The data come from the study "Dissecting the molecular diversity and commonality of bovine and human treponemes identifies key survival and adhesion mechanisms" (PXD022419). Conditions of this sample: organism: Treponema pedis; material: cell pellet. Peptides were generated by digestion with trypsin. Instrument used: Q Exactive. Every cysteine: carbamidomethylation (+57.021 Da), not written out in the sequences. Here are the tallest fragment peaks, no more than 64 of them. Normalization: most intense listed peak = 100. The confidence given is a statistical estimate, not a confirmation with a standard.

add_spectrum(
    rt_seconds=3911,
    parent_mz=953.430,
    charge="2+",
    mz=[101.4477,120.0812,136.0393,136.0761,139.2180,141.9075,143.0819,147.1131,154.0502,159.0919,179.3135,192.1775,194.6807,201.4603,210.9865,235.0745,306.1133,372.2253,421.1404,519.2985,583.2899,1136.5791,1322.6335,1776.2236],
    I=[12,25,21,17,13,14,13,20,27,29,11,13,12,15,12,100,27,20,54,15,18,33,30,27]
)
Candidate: SM(+15.99)ADVWFGGGLDAFM(+15.99)AAK
Conf.: 90%
Alternatives: n/a
Mods: oxidation on M2 and oxidation on M15
Formula: C85H124N20O26S2
Intensity explained: 59%
Bond coverage: 5 of 17
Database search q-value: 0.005
Protein match: ABC transporter periplasmic substrate-binding protein (TPE_0248, S6A7V5)
Location: 114-131
Observed mass: 1904.845 Da
Order not fixed by the main ion series: S1-M2, V5-A13, F14-A17
Fragment matches:
120.08,Imm-F
143.08,int(AA)
147.11,y1+
159.09,Imm-W
235.07,b2+
306.11,b3+
372.23,y4-CH4SO+
421.14,b4+
583.29,y5+
1136.58,y12-CH4SO+